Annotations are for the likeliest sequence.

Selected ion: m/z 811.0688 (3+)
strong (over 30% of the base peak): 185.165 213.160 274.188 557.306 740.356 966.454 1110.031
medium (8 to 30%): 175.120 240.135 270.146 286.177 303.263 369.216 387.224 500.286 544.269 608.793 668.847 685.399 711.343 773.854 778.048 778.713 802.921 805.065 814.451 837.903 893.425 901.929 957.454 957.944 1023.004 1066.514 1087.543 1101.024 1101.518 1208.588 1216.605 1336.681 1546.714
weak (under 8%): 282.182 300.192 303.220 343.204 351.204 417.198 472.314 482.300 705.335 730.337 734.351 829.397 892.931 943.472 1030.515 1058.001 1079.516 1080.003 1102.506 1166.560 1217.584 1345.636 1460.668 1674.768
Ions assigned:
| m/z | ion |
|---|---|
| 175.12 | y1 +R |
| 274.19 | y2 +V |
| 500.29 | y4 +PE |
| 557.31 | y5 +G |
| 685.40 | y6 +K |
| 343.20 | y6^2+ |
| 814.45 | y7 +E |
| 943.47 | y8 +E |
| 1030.52 | y9 +S |
| 1087.54 | y10 +G |
| 544.27 | y10^2+ |
| 608.79 | y11^2+ +E |
| 1345.64 | y12 +E |
| 730.34 | y13^2+ +N |
| 1546.71 | y14 +S |
| 773.85 | y14^2+ |
| 1674.77 | y15 +K |
| 837.90 | y15^2+ |
| 901.93 | y16^2+ +Q |
| 1023.00 | y18^2+ +IE |
| 1066.51 | y19^2+ +S |
| 711.34 | y19^3+ |
| 1110.03 | y20^2+ +S |
| 740.36 | y20^3+ |
| 1166.56 | y21^2+ +L |
| 778.05 | y21^3+ |
| 213.16 | b2 +VL |
| 300.19 | b3 +S |
| 387.22 | b4 +S |
| 966.45 | b18^2+ |
| 1079.52 | b20^2+ +PE |
| 270.15 | y5-18^2+ |
| 829.40 | y15-17^2+ |
| 892.93 | y16-18^2+ |
| 893.43 | y16-17^2+ |
| 1058.00 | y19-17^2+ |
| 1101.02 | y20-18^2+ |
| 1101.52 | y20-17^2+ |
| 282.18 | b3-18 |
| 369.22 | b4-18 |
| 482.30 | b5-18 |
| 957.45 | b18-18^2+ |
| 957.94 | b18-17^2+ |
| 185.17 | a2 |
| 805.07 | p-18^3+ |
| 417.20 | int. SSIE |
Assignment: VLSSIEQKSNEEGSEEKGPEVR
Confidence in the match: confident, 99%
PTMs: none
Formula: C100H167N29O41
Calculated mass: 2430.1874 Da
Error: -1.2 ppm
Explained intensity: 85%
Bond coverage: 19 of 21
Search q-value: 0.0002
Protein's organism: Homo sapiens

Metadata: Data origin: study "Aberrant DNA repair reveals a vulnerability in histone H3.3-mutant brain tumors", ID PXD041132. Sample from Homo sapiens. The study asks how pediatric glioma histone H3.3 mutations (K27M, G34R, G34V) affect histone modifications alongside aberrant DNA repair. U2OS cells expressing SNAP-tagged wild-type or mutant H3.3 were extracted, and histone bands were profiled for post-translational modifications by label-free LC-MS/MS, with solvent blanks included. Recorded for this sample: strain: U2OS; material: cells (histone gel bands from total extract). Enzyme: trypsin. Fragmentation was carried out by HCD, with Q Exactive HF as the instrument.